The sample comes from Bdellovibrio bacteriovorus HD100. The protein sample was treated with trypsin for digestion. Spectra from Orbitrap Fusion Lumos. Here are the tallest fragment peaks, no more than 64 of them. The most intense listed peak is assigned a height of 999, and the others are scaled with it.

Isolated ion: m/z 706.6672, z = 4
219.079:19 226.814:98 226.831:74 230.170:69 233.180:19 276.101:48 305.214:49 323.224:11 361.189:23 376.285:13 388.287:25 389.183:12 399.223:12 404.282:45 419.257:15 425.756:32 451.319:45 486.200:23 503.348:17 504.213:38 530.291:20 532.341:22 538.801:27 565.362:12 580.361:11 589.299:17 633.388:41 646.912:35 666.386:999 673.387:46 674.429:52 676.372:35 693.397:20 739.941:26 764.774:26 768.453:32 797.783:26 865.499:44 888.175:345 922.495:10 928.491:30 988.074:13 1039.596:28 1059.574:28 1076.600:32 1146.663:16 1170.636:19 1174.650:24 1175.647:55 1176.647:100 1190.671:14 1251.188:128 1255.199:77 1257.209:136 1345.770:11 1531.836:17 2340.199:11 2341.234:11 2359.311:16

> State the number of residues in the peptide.
The peptide has 19 residues.

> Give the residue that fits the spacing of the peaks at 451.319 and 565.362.
Spacing 114.043 -> asparagine (N), residue mass 114.043.

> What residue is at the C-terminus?
Lysine, written K.

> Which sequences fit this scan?
(tmtpro)-GGITLGGK(tmtpro)GEGVIPERENK(tmtpro)
How sure: 0.99
Next best: -

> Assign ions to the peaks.
305.214 cleaved tag, 419.257 b2, 425.756 y4^2, 451.319 y1, 530.291 y6-17^2, 532.341 b3, 538.801 y6^2, 565.362 y2, 633.388 b4, 646.912 b8^2, 673.387 y9^2, 693.397 y14^3, 739.941 b10^2, 764.774 y16^3, 768.453 b11^2, 1039.596 y14^2, 1059.574 y6-17, 1076.600 y6, 1146.663 y16^2, 1345.770 y9, 1531.836 y11

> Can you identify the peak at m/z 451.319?
m/z 451.319 is identified as y1, representing the last residue (K), charge 1+.

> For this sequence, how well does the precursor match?
-1.4 ppm, based on a calculated m/z of 706.6682.

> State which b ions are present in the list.
b2, b3, b4, b8, b10 and b11.